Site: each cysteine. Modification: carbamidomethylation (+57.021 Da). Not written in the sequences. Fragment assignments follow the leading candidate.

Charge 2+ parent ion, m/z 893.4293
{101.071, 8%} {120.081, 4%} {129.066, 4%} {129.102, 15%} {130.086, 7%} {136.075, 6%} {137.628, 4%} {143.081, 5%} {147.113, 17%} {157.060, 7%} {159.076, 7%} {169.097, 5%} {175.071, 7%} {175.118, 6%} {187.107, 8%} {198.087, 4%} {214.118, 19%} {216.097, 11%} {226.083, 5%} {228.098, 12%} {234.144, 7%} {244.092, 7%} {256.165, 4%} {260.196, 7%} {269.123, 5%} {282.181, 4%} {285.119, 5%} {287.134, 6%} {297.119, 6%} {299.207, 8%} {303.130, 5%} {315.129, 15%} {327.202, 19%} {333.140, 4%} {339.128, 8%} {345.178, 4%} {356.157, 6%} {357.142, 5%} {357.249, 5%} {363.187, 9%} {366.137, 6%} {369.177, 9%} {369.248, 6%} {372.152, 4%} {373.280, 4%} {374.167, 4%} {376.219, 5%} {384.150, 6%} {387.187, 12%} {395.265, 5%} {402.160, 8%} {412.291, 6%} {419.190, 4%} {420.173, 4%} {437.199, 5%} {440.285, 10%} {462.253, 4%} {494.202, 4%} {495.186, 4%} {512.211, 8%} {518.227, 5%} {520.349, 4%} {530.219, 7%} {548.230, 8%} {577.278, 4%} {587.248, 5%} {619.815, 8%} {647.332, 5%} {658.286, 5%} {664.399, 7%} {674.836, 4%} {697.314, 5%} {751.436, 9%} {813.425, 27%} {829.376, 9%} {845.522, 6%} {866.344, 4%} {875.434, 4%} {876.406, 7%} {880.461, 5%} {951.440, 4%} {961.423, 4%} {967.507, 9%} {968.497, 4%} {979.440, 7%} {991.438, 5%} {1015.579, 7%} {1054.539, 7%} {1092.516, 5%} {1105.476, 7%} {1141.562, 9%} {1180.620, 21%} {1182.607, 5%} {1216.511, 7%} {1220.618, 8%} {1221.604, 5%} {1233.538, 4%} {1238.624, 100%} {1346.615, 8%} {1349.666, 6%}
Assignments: 1238.624 y12 | 147.113 y1 | 129.102 y1-H2O | 315.129 b4-H2O | 228.098 b3-H2O | 967.507 y9 | 1141.562 y11 | 751.436 y7 | 1220.618 y12-H2O | 101.071 immonium Q | 619.815 y12(2+) | 548.230 b6 | 402.160 b5-H2O | 664.399 y6 | 1054.539 y10 | 530.219 b6-H2O | 159.076 b2 | 260.196 y2 | 130.086 y1-NH3 | 1349.666 y13-NH3 | 1221.604 y12-NH3 | 303.130 SSQ internal | 285.119 SSQ-H2O internal | 520.349 y4 | 120.081 immonium F | 333.140 b4 | 674.836 y13-H2O(2+) | 373.280 y3 | 420.173 b5
Top candidate: ASSSSQPSSSESGSFLLK [confident]
Chemical formula: C74H120N20O31
Calculated mass: 1784.8428 Da
Intensity explained: 40%
Bond coverage: 13 of 17
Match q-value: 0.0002
Source protein: Zinc finger protein 385B (ZNF385B, Q569K4)
Position in protein: 231-248
Residues whose order the peaks leave open: A1-S2, S10-E11, G13-S14

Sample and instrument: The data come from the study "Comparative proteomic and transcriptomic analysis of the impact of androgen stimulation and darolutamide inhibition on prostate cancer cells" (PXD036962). Source organism: Homo sapiens. Experimental condition: strain: VCaP; material: prostate cancer cell line. Peptides were generated by digestion with trypsin. Fragmentation: HCD; instrument: Q Exactive Plus.